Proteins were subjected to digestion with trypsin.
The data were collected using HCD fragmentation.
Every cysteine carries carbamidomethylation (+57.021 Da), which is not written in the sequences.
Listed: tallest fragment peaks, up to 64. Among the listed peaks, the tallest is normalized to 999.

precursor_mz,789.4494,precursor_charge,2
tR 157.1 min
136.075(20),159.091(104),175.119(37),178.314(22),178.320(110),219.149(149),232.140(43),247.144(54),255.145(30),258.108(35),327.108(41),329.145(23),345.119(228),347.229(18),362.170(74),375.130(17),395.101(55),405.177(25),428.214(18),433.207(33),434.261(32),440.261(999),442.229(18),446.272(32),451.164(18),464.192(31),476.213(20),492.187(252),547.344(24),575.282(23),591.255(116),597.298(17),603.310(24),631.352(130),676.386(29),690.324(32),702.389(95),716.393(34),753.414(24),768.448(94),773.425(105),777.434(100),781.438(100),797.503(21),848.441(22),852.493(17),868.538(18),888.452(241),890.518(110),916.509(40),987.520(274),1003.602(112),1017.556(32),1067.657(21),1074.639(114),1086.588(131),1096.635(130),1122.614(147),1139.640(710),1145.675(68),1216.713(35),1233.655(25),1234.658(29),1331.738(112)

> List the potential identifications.
FVDAAALLTELSTVK
Certainty: 0.90

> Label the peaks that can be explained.
a2+ at 219.149, b2+ at 247.144, y3+ at 347.229, b3+ at 362.170, b4+ at 433.207, y4+ at 434.261, y5+ at 547.344, b6+ at 575.282, y6+ at 676.386, y7+ at 777.434, y8+ at 890.518, y9+ at 1003.602, y10+ at 1074.639, y11+ at 1145.675, y12+ at 1216.713, y13+ at 1331.738

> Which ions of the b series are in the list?
b2, b3, b4 and b6.

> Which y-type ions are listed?
y3, y4, y5, y6, y7, y8, y9, y10, y11, y12 and y13.